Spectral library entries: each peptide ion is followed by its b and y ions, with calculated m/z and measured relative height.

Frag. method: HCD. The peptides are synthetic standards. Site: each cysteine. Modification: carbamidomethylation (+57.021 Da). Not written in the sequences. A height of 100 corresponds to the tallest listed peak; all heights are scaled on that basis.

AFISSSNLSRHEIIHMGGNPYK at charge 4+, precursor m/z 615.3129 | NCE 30
(1129.582,1) = y(10)+; (1064.024,7) = y(19)++
(1020.508,4) = y(18)++; (1016.498,5) = y(9)+
(976.992,5) = y(17)++; (933.476,2) = y(16)++
(903.414,14) = y(8)+; (876.454,2) = y(15)++
(819.912,6) = y(14)++; (796.402,2) = y(21)+++
(766.355,15) = y(7)+; (747.380,69) = y(20)+++
(709.685,100) = y(19)+++; (698.346,1) = y(12)++
(684.674,2) = b(19)+++; (680.674,23) = y(18)+++
(651.664,8) = y(17)+++; (635.315,11) = y(6)+
(578.293,1) = y(5)+; (565.295,2) = y(10)++
(508.753,4) = y(9)++; (452.211,13) = y(8)++
(407.229,7) = y(3)+; (332.197,2) = b(3)+
(219.113,36) = b(2)+; (147.113,11) = y(1)+

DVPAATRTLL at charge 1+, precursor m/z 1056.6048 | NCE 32
(941.578,100) = y(9)+; (925.510,4) = b(9)+
(842.509,12) = y(8)+; (812.426,4) = b(8)+
(711.378,8) = b(7)+; (674.420,1) = y(6)+
(603.382,1) = y(5)+; (502.335,2) = y(4)+
(454.230,2) = b(5)+; (383.193,2) = b(4)+
(312.155,2) = b(3)+

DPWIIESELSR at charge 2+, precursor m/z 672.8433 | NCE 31
(1132.600,18) = y(9)+; (946.520,46) = y(8)+
(833.436,100) = y(7)+; (720.352,35) = y(6)+
(625.334,2) = b(5)+; (615.330,3) = y(10)++
(591.310,16) = y(5)+; (512.250,15) = b(4)+
(504.278,2) = y(4)+; (399.166,51) = b(3)+
(375.235,3) = y(3)+; (262.151,2) = y(2)+
(213.087,16) = b(2)+; (175.119,4) = y(1)+

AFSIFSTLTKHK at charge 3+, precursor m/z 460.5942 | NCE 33
(1161.663,1) = y(10)+; (1074.631,3) = y(9)+
(961.547,100) = y(8)+; (814.478,86) = y(7)+
(727.446,41) = y(6)+; (654.869,10) = y(11)++
(626.398,32) = y(5)+; (581.335,68) = y(10)++
(537.819,19) = y(9)++; (513.314,47) = y(4)+
(481.277,97) = y(8)++; (419.229,1) = b(4)+
(412.267,19) = y(3)+; (407.743,20) = y(7)++
(364.227,12) = y(6)++; (313.703,3) = y(5)++
(306.145,12) = b(3)+; (284.172,63) = y(2)+
(257.161,2) = y(4)++; (219.113,68) = b(2)+
(147.113,26) = y(1)+

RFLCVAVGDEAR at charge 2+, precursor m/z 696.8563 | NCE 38
(1236.604,25) = y(11)+; (1218.594,6) = b(11)+
(1147.556,28) = b(10)+; (1089.536,21) = y(10)+
(1018.514,98) = b(9)+; (976.452,22) = y(9)+
(903.487,10) = b(8)+; (846.465,12) = b(7)+
(816.421,14) = y(8)+; (747.397,25) = b(6)+
(717.353,23) = y(7)+; (676.360,15) = b(5)+
(646.315,9) = y(6)+; (577.292,10) = b(4)+
(547.247,11) = y(5)+; (490.226,4) = y(4)+
(417.261,4) = b(3)+; (375.199,74) = y(3)+
(374.202,6) = b(6)++; (304.177,4) = b(2)+
(246.156,100) = y(2)+; (175.119,63) = y(1)+

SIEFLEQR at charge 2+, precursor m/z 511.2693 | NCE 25
(821.415,100) = y(6)+; (692.373,45) = y(5)+
(590.318,2) = b(5)+; (545.304,23) = y(4)+
(477.234,5) = b(4)+; (467.753,2) = y(7)++
(432.220,21) = y(3)+; (411.211,5) = y(6)++
(330.166,18) = b(3)+; (303.178,12) = y(2)+
(273.156,3) = y(4)++; (201.123,46) = b(2)+
(175.119,4) = y(1)+

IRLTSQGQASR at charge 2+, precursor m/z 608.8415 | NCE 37
(1042.564,18) = b(10)+; (955.532,16) = b(9)+
(947.490,100) = y(9)+; (884.495,25) = b(8)+
(834.406,62) = y(8)+; (756.436,16) = b(7)+
(733.359,45) = y(7)+; (699.415,19) = b(6)+
(646.327,16) = y(6)+; (571.356,9) = b(5)+
(552.299,19) = y(10)++; (518.268,20) = y(5)+
(484.324,8) = b(4)+; (478.270,4) = b(9)++
(461.247,5) = y(4)+; (442.751,4) = b(8)++
(383.277,4) = b(3)+; (378.722,5) = b(7)++
(333.188,9) = y(3)+; (270.192,25) = b(2)+
(262.151,6) = y(2)+; (175.119,48) = y(1)+

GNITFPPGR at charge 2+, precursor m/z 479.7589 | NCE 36
(787.446,7) = y(7)+; (674.362,62) = y(6)+
(573.314,49) = y(5)+; (426.246,100) = y(4)+
(386.203,4) = b(4)+; (329.193,13) = y(3)+
(285.156,8) = b(3)+; (213.627,7) = y(4)++
(175.119,28) = y(1)+; (172.072,52) = b(2)+

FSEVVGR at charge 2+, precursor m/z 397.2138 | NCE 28
(646.352,100) = y(6)+; (559.320,92) = y(5)+
(430.277,45) = y(4)+; (331.209,26) = y(3)+
(235.108,24) = b(2)+; (232.140,14) = y(2)+
(175.119,20) = y(1)+

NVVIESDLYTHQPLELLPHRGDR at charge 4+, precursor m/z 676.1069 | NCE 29
(1195.117,5) = y(20)++; (1138.575,40) = y(19)++
(1074.053,31) = y(18)++; (1031.546,7) = b(18)++
(1030.537,11) = y(17)++; (973.024,16) = y(16)++
(916.482,47) = y(15)++; (870.457,5) = b(8)+
(850.464,4) = y(7)+; (834.950,53) = y(14)++
(830.103,100) = y(21)+++; (797.080,89) = y(20)+++
(784.426,42) = y(13)++; (759.385,75) = y(19)+++
(737.380,5) = y(6)+; (716.371,53) = y(18)+++
(715.897,22) = y(12)++; (687.361,9) = y(17)+++
(651.867,38) = y(11)++; (649.018,9) = y(16)+++
(611.324,13) = y(15)+++; (556.969,5) = y(14)+++
(523.287,4) = y(13)+++; (482.278,7) = y(8)++
(426.271,5) = b(4)+; (369.194,7) = y(6)++
(313.187,45) = b(3)+; (214.119,80) = b(2)+
(175.119,29) = y(1)+

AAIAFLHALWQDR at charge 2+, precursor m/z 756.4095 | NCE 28
(1337.700,4) = b(12)+; (1256.653,25) = y(10)+
(1185.616,37) = y(9)+; (1038.548,46) = y(8)+
(925.464,100) = y(7)+; (908.535,11) = b(9)+
(795.451,18) = b(8)+; (788.405,58) = y(6)+
(724.414,20) = b(7)+; (720.891,4) = y(12)++
(717.368,27) = y(5)+; (685.372,30) = y(11)++
(628.830,37) = y(10)++; (604.284,24) = y(4)+
(593.312,26) = y(9)++; (587.355,14) = b(6)+
(519.778,5) = y(8)++; (474.271,36) = b(5)+
(463.236,22) = y(7)++; (418.204,7) = y(3)+
(327.203,22) = b(4)+; (290.146,8) = y(2)+
(256.166,29) = b(3)+; (175.119,21) = y(1)+

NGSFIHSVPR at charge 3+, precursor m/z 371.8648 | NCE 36
(855.484,1) = y(7)+; (708.415,6) = y(6)+
(595.331,42) = y(5)+; (458.272,100) = y(4)+
(371.240,16) = y(3)+; (354.711,7) = y(6)++
(298.169,61) = y(5)++; (272.172,59) = y(2)+
(175.119,34) = y(1)+; (172.072,7) = b(2)+
(136.589,2) = y(2)++

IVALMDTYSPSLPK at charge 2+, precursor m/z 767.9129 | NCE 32
(1421.734,2) = y(13)+; (1322.666,36) = y(12)+
(1251.629,18) = y(11)+; (1138.545,52) = y(10)+
(1007.504,48) = y(9)+; (892.477,21) = y(8)+
(791.430,17) = y(7)+; (643.348,2) = b(6)+
(628.366,25) = y(6)+; (541.334,43) = y(5)+
(528.321,2) = b(5)+; (444.282,2) = y(4)+
(397.281,14) = b(4)+; (357.250,6) = y(3)+
(284.197,100) = b(3)+; (244.166,51) = y(2)+
(213.160,82) = b(2)+; (147.113,6) = y(1)+

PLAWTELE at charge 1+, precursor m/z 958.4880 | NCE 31
(811.435,8) = b(7)+; (698.351,28) = b(6)+
(677.314,7) = y(5)+; (569.308,23) = b(5)+
(491.235,6) = y(4)+; (468.261,27) = b(4)+
(282.181,100) = b(3)+; (261.145,7) = y(2)+
(211.144,35) = b(2)+; (148.060,4) = y(1)+